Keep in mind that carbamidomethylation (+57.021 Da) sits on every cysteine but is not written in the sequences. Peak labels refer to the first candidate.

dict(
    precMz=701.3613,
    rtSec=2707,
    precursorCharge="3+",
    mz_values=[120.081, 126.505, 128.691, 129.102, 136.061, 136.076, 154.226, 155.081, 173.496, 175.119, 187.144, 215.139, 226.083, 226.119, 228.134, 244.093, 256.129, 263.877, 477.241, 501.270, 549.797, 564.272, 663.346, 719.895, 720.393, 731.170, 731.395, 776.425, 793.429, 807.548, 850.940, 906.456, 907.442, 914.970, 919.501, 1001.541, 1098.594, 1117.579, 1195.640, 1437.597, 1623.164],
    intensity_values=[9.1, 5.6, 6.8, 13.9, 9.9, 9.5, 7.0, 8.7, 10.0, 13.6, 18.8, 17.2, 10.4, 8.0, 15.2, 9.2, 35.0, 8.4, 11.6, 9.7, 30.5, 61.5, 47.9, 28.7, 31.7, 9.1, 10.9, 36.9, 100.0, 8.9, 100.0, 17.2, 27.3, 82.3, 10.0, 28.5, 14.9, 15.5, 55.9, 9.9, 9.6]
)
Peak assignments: y14++ (793.429), y15++ (850.940), y16++ (914.970), y5 (564.272), y11 (1195.640), y6 (663.346), y7 (776.425), b3-H2O (256.129), y13++ M+1 (720.393), y10++ (549.797), y13++ (719.895), y9 (1001.541), b8 (907.442), y16-NH3++ (906.456), int VQ (228.134), y10 (1098.594), y1 (175.119), y4 (477.241), y9++ (501.270), int QD (244.093), imm(F) (120.081), int PQ (226.119)
Peptide call: SSVQDFSRPPPQLVSTSNR
Chance of being right: 99%
Formula: C89H144N28O31
Mass error: +3.3 ppm
Explained intensity: 79%
Source protein: LIM domain only protein 7 (LMO7, Q8WWI1)
Location: 1538-1556
Measured neutral mass: 2101.062 Da

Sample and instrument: The sample analysed here came from Homo sapiens. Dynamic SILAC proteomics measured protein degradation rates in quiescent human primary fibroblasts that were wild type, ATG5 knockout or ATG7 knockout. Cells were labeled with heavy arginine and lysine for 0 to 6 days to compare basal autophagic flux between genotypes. The sample: strain: HCA2-hTert; material: primary fibroblasts; genotype: ATG5 knockout; treatment: heavy SILAC labeling (13C6 Arg, 13C6 Lys); time: 2 days of labeling; medium: SILAC MEM with 15% dialyzed FBS; setting: confluent quiescent culture. MS2 fragmentation method: HCD.